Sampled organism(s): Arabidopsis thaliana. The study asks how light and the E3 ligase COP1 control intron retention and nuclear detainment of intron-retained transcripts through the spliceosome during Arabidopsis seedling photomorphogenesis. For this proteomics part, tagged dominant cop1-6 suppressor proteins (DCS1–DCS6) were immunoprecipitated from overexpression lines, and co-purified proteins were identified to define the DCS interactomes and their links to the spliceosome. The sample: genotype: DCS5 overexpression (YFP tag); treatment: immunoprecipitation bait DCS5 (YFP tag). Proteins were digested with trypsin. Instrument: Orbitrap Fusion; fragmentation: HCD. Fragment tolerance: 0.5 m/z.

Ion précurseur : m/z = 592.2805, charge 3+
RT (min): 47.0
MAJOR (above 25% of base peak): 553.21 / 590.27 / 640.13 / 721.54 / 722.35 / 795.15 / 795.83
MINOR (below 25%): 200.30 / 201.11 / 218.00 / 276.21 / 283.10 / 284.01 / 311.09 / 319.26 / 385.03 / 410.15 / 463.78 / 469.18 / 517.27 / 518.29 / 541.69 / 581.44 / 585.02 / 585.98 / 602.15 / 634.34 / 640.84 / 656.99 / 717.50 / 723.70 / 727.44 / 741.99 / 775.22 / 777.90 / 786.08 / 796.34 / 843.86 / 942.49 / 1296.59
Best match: GEFYVPRDEEFSTAK
Confidence: 0.99
Formula: C80H115N19O27
Calculated monoisotopic mass: 1773.8210 Da
Share of listed intensity explained: 55%
Backbone bonds with an ion: 9 of 14
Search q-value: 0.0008
Precursor neutral mass: 1773.820 Da
Residues the ladder does not order: G1-E2, D8-E10, F11-S12, A14-K15
Assignments: 218.00 -> y(2) | 319.26 -> y(3) | 553.21 -> y(5) | 463.78 -> y(8) 2+ | 541.69 -> y(9) 2+ | 590.27 -> y(10) 2+ | 640.13 -> y(11) 2+ | 721.54 -> y(12) 2+ | 795.15 -> y(13) 2+ | 200.30 -> y(2)-H2O | 201.11 -> y(2)-NH3 | 581.44 -> y(10)-H2O 2+ | 786.08 -> y(13)-H2O 2+ | 469.18 -> a(4)